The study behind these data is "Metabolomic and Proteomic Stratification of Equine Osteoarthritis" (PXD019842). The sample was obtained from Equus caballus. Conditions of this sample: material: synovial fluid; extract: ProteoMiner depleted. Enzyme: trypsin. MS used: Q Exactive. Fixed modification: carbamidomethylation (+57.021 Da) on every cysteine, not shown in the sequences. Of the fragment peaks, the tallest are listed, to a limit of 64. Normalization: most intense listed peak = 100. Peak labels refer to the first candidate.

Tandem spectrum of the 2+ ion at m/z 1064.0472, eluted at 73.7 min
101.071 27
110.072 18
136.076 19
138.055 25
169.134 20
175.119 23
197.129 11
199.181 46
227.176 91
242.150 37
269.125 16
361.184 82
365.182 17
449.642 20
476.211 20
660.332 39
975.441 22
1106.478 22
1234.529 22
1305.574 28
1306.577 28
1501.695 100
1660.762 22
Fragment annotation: 175.12 -> y_1 | 361.18 -> y_3 | 476.21 -> y_4 | 660.33 -> y_6 | 975.44 -> y_9 | 1106.48 -> y_10 | 1234.53 -> y_11 | 1305.57 -> y_12 | 1501.70 -> y_14 | 227.18 -> b_2 | 199.18 -> a_2 | 169.13 -> int. PV-CO | 197.13 -> int. PV | 242.15 -> int. LQ | 101.07 -> imm(Q) | 1306.58 -> y_12 13C
ID: ILLQGTPVAQMAEDAIDGER [0.99]
Modifications: none; Precursor error: +5.7 ppm; Bond coverage: 10 of 19; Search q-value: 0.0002; Protein's organism: Equus caballus; Neutral mass: 2126.080 Da; Residues the ladder does not order: L3-T6, P7-V8, A12-D14, A15-I16, G18-E19